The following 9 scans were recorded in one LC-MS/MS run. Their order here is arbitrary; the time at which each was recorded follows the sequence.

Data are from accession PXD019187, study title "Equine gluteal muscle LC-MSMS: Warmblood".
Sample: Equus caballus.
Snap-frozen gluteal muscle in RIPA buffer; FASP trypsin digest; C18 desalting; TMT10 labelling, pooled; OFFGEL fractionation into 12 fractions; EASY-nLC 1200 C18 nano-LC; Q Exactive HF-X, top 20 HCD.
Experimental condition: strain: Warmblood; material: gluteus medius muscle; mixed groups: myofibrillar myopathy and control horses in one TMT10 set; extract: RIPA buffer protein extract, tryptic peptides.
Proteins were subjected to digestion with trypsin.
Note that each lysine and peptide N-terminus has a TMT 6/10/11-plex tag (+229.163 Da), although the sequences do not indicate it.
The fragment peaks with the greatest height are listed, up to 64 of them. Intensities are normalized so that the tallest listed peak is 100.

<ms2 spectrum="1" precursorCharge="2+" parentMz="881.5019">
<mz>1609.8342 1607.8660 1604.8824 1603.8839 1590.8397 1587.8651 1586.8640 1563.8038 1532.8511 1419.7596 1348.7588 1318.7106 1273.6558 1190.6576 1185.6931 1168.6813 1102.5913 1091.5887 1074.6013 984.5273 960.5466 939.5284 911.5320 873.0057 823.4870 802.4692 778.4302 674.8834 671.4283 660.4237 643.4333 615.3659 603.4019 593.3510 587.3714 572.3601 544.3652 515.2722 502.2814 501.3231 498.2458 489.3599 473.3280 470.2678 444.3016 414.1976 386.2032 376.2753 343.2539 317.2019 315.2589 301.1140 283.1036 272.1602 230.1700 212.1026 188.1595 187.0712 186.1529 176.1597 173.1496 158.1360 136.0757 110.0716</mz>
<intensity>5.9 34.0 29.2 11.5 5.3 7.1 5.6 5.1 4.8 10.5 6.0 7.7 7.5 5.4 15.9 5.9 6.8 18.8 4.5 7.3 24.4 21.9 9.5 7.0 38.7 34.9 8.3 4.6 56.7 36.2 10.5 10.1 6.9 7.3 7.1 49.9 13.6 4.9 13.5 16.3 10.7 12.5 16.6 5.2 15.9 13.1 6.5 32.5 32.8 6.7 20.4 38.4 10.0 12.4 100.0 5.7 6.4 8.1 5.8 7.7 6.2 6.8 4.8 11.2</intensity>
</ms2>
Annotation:
y1 +K	376.28
y2 +L	489.36
y3 +N	603.40
y4 +G	660.42
y5 +Y	823.49
y6 +H	960.55
y7 +M	1091.59
y8 +V	1190.66
y10 +GA	1318.71
y11 +T	1419.76
b1 +L	343.25
b2 +T	444.30
b3 +G	501.32
b4 +A	572.36
b5 +V	671.43
b6 +M	802.47
b7 +H	939.53
b7(2+)	470.27
b8 +Y	1102.59
b10 +GN	1273.66
a1	315.26
a3	473.33
a4	544.37
a5	643.43
a7	911.53
a8	1074.60
immonium H	110.07
immonium Y	136.08
intact tag	230.17
Likeliest peptide: LTGAVMHYGNLK (prob. 0.99)
Eluted at 60.3 min

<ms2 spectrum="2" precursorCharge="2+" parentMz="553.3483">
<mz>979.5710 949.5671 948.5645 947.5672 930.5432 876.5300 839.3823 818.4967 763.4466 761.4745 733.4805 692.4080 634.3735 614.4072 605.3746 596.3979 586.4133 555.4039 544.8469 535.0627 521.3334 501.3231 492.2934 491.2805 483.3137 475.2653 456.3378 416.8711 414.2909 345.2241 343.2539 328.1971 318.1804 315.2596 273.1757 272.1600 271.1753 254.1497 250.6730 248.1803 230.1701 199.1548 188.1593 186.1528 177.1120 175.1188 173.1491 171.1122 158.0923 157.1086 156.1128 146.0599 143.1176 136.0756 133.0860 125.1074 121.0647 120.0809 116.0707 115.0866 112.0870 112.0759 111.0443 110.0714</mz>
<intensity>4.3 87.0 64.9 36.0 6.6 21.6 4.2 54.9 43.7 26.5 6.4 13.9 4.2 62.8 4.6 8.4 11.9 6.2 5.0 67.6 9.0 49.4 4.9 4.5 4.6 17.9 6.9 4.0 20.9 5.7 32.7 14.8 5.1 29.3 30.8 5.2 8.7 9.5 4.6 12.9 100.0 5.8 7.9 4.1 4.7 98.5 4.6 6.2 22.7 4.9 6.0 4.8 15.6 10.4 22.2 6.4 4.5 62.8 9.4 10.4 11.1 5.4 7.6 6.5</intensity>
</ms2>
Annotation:
y1 +R	175.12
y3 +GI	345.22
y4 +F	492.29
y5 +L	605.37
y6 +S	692.41
y7 +A	763.45
b1 +L	343.25
b2 +A	414.29
b3 +S	501.32
b4 +L	614.41
b5 +F	761.47
b6 +G	818.50
y1-H2O	157.11
y1-NH3	158.09
y2-NH3	271.18
y3-NH3	328.20
y4-NH3	475.27
b3-H2O	483.31
b4-H2O	596.40
a1	315.26
a4	586.41
a5	733.48
GI-CO internal	143.12
GI internal	171.11
ASL-H2O internal	254.15
ASL internal	272.16
LFG internal	318.18
immonium R-NH3	112.09
immonium F	120.08
intact tag	230.17
Likeliest peptide: LASLFGIR (prob. 0.99)
Eluted at 82.8 min

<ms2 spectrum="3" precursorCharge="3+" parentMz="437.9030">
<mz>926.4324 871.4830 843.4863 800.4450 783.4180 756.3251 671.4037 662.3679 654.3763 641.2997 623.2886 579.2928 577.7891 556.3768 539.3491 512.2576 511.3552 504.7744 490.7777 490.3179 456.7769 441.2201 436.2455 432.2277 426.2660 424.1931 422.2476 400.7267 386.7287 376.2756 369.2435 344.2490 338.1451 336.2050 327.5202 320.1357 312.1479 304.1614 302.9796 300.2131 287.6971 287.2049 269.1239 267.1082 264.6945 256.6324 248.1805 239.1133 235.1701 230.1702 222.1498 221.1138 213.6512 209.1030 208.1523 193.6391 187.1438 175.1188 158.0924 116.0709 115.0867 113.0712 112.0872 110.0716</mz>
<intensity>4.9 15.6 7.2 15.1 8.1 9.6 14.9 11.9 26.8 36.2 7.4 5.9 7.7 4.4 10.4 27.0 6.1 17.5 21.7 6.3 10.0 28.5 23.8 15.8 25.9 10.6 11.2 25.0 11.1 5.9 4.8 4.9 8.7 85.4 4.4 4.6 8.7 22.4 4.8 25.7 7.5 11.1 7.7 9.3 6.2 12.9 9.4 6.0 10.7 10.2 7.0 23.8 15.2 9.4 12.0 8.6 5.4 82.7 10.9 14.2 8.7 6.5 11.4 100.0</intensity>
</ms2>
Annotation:
y1 +R	175.12
y2 +E	304.16
y3 +H	441.22
y3(2+)	221.11
y4 +A	512.26
y4(2+)	256.63
y5 +E	641.30
y6 +D	756.33
y8 +GL	926.43
b1(2+) +R	193.64
b2(2+) +G	222.15
b3 +L	556.38
b4 +D	671.40
b4(2+)	336.21
b5 +E	800.45
b5(2+)	400.73
b6 +A	871.48
b6(2+)	436.25
b7(2+) +H	504.77
y1-NH3	158.09
y3-NH3	424.19
y5-H2O	623.29
y5-H2O(2+)	312.15
b2-NH3	426.27
b3-NH3	539.35
b4-NH3	654.38
b5-NH3	783.42
a6	843.49
precursor-NH3(3+)	432.23
AH internal	209.10
HE-CO internal	239.11
HE internal	267.11
EAH-H2O internal	320.14
EAH internal	338.15
immonium H	110.07
immonium R-NH3	112.09
intact tag	230.17
Likeliest peptide: RGLDEAHER (prob. 0.99)
Eluted at 19.1 min

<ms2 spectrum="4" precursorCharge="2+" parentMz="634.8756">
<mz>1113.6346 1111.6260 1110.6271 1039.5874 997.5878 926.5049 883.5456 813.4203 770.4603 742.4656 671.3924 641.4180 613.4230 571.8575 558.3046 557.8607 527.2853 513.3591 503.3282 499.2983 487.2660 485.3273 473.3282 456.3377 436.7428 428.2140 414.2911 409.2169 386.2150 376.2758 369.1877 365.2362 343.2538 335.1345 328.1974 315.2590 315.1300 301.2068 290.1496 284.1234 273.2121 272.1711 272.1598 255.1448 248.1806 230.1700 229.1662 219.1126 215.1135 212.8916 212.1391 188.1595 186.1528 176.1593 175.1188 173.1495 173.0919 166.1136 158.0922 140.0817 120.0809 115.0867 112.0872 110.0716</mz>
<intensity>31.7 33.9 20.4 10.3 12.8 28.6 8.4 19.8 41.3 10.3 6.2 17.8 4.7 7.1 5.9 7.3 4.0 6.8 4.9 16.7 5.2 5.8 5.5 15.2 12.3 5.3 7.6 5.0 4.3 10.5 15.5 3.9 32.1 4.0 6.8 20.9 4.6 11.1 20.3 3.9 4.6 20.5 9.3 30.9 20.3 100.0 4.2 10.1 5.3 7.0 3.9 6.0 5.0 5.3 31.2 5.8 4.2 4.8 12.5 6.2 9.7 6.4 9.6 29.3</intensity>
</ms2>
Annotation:
y1 +R	175.12
y2 +P	272.17
y3 +N	386.22
y4 +I	499.30
y7 +GQE	813.42
y8 +L	926.50
b1 +L	343.25
b2 +L	456.34
b3 +G	513.36
b4 +Q	641.42
b5 +E	770.46
b6 +I	883.55
b7 +N	997.59
y1-NH3	158.09
y2-NH3	255.14
y3-NH3	369.19
a1	315.26
a4	613.42
a5	742.47
GQE internal	315.13
LGQE internal	428.21
immonium R-NH3	112.09
intact tag	230.17
Likeliest peptide: LLGQEINPR (prob. 0.99)
Eluted at 54.3 min

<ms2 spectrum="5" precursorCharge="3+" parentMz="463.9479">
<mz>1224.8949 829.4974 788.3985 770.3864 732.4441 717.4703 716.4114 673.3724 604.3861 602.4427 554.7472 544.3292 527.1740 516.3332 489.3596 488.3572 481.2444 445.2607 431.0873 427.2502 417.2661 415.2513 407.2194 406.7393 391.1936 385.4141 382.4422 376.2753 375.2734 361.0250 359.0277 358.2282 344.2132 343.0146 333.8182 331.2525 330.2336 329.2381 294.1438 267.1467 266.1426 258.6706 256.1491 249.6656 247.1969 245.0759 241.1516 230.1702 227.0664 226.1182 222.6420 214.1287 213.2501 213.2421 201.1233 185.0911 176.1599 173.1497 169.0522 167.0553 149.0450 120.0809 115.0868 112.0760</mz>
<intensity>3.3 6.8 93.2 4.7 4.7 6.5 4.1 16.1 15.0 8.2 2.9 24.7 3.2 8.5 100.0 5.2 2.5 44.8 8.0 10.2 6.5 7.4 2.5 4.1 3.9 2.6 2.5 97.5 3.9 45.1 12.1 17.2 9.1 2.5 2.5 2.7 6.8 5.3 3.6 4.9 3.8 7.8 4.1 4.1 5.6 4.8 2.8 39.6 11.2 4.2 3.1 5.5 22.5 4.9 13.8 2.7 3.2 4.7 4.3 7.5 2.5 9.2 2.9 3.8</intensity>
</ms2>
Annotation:
y1 +K	376.28
y2 +L	489.36
y3 +I	602.44
y4 +D	717.47
b1 +Q	358.23
b2 +S	445.26
b3 +V	544.33
b4 +E	673.37
b5 +D	788.40
y5-NH3(2+)	415.25
b2-H2O	427.25
b5-H2O	770.39
a1	330.23
a2	417.27
a3	516.33
ED-H2O internal	227.07
ED internal	245.08
intact tag	230.17
Likeliest peptide: QSVEDILK (prob. 0.99)
Eluted at 63.5 min

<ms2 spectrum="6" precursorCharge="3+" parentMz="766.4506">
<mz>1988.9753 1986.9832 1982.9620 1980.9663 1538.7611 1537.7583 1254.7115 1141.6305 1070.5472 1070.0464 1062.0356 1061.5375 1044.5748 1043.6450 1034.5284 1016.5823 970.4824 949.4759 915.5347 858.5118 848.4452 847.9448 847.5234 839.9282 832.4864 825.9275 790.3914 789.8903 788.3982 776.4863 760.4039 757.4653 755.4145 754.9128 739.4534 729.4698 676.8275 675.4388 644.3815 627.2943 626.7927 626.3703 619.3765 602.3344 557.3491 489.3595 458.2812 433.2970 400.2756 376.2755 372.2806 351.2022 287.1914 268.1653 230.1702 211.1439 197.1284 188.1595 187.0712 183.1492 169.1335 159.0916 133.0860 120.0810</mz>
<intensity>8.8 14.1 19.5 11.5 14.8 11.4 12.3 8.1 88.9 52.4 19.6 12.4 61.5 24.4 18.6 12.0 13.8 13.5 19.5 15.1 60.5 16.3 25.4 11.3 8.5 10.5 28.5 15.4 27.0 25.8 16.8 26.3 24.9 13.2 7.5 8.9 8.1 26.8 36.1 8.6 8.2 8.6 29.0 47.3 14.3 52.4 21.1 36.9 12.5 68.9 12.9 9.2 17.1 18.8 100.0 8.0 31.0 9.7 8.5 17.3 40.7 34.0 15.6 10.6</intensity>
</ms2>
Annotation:
y1 +K	376.28
y2 +L	489.36
y3 +W	675.44
y4 +T	776.49
y5 +A	847.52
y7 +PV	1043.65
b2 +LD	458.28
b3 +V	557.35
b4 +S	644.38
b5 +I	757.47
b6 +T	858.51
b7 +G	915.53
b8 +E	1044.57
b9 +P	1141.63
b10 +L	1254.71
b4-H2O	626.37
b5-H2O	739.45
a5	729.47
a8	1016.58
PVA internal	268.17
immonium W	159.09
intact tag	230.17
Likeliest peptide: LDVSITGEPLPVATWLK (prob. 0.99)
Eluted at 94.0 min

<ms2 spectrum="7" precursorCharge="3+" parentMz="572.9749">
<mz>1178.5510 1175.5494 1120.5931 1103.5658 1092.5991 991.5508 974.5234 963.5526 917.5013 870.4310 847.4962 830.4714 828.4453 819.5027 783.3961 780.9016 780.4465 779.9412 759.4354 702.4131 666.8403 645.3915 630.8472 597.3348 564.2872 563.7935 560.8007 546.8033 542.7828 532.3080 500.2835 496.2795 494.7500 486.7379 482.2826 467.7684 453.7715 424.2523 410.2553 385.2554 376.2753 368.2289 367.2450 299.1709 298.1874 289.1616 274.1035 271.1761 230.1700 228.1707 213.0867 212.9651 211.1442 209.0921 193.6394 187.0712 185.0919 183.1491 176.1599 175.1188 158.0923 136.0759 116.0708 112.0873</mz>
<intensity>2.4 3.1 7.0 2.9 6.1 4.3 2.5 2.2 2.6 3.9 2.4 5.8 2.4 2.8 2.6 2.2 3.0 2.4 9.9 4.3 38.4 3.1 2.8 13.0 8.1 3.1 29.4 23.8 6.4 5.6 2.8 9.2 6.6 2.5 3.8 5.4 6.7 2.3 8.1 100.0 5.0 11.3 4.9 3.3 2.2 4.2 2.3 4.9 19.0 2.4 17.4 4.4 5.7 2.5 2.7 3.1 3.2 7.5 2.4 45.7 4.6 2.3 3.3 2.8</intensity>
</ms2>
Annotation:
y1 +R	175.12
y3 +PL	385.26
y4 +D	500.28
y5 +P	597.33
y5(2+)	299.17
y7 +GE	783.40
y8 +S	870.43
b1(2+) +R	193.64
b6	847.50
b6(2+)	424.25
b7(2+) +S	467.77
b8 +G	991.55
b8(2+)	496.28
b9 +E	1120.59
b9(2+)	560.80
b11(2+) +PD	666.84
y1-NH3	158.09
y2-NH3	271.18
y3-H2O	367.25
y3-NH3	368.23
b2-NH3	532.31
b3-NH3	645.39
b4-NH3	702.41
b5-NH3	759.44
b6-NH3	830.47
b7-NH3	917.50
b8-NH3	974.52
b9-NH3	1103.57
a6	819.50
a8	963.55
a9	1092.60
PL-CO internal	183.15
PD-CO internal	185.09
GE internal	187.07
PL internal	211.14
PD internal	213.09
SGE internal	274.10
immonium R-NH3	112.09
immonium Y	136.08
intact tag	230.17
Likeliest peptide: RYLGGASGEPDPLR (prob. 0.99)
Eluted at 47.4 min

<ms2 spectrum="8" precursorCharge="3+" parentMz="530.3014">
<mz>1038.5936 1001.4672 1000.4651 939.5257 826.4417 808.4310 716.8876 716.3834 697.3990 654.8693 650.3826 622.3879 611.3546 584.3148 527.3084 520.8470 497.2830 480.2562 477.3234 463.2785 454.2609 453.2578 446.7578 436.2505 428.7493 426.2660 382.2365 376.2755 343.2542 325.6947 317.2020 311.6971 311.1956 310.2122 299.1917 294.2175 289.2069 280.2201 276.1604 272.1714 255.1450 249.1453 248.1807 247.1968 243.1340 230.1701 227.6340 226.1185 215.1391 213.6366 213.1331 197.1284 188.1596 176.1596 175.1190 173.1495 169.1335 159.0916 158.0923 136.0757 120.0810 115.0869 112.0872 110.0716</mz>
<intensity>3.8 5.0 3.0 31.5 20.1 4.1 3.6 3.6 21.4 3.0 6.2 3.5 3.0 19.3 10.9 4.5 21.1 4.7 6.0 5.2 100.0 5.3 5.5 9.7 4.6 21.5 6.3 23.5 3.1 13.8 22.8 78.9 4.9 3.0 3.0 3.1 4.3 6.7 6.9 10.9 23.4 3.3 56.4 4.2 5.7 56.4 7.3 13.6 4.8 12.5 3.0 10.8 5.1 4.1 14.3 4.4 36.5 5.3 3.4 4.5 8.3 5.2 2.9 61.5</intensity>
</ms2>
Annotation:
y1 +R	175.12
y2 +P	272.17
y4 +PQ	497.28
y4(2+)	249.15
y5 +S	584.31
y6 +L	697.40
y7 +E	826.44
y8 +L	939.53
y9 +V	1038.59
b1 +S	317.20
b2 +H	454.26
b2(2+)	227.63
b3(2+) +P	276.16
b4 +V	650.38
b4(2+)	325.69
b5(2+) +L	382.24
b6(2+) +E	446.76
y1-NH3	158.09
y2-NH3	255.15
y4-NH3	480.26
y7-H2O	808.43
b2-H2O	436.25
a1	289.21
a2	426.27
a4	622.39
PV-CO internal	169.13
PV internal	197.13
LE-CO internal	215.14
PQ internal	226.12
LE internal	243.13
PVL internal	310.21
immonium H	110.07
immonium R-NH3	112.09
intact tag	230.17
Likeliest peptide: SHPVLELSPQPR (prob. 0.99)
Eluted at 42.9 min

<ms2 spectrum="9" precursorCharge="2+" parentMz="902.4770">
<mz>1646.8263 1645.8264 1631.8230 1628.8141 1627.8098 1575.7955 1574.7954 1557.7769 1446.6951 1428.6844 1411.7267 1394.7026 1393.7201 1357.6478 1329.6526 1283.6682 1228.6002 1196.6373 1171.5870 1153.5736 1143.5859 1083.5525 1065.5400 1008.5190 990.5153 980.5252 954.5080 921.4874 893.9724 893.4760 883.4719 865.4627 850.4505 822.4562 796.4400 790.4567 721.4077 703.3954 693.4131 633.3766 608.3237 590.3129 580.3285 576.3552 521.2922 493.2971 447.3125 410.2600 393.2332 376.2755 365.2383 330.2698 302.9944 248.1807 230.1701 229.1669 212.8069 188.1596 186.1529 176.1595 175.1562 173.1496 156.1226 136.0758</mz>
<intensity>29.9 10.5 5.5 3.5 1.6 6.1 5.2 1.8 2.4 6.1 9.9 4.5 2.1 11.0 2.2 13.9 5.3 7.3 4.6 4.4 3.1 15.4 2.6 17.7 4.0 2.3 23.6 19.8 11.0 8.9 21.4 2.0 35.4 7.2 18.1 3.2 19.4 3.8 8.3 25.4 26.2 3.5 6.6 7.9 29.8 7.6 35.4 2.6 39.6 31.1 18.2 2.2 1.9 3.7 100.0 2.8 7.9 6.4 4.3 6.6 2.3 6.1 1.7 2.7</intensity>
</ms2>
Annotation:
y1 +K	376.28
y2 +A	447.31
y3 +E	576.36
y4 +G	633.38
y5 +Y	796.44
y6 +S	883.47
y7 +A	954.51
y8 +E	1083.55
y9 +L	1196.64
y10 +S	1283.67
y11 +Q	1411.73
b1 +Y	393.23
b2 +Q	521.29
b3 +S	608.32
b4 +L	721.41
b5 +E	850.45
b6 +A	921.49
b7 +S	1008.52
b8 +Y	1171.59
b9 +G	1228.60
b10 +E	1357.65
b11 +A	1428.68
y6-H2O	865.46
y8-H2O	1065.54
y11-H2O	1393.72
y11-NH3	1394.70
b3-H2O	590.31
b4-H2O	703.40
b7-H2O	990.52
b8-H2O	1153.57
a1	365.24
a2	493.30
a3	580.33
a4	693.41
a5	822.46
a7	980.53
a8	1143.59
a10	1329.65
precursor-H2O(2+)	893.48
precursor-NH3(2+)	893.97
immonium Y	136.08
intact tag	230.17
Likeliest peptide: YQSLEASYGEAK (prob. 0.99)
Eluted at 59.3 min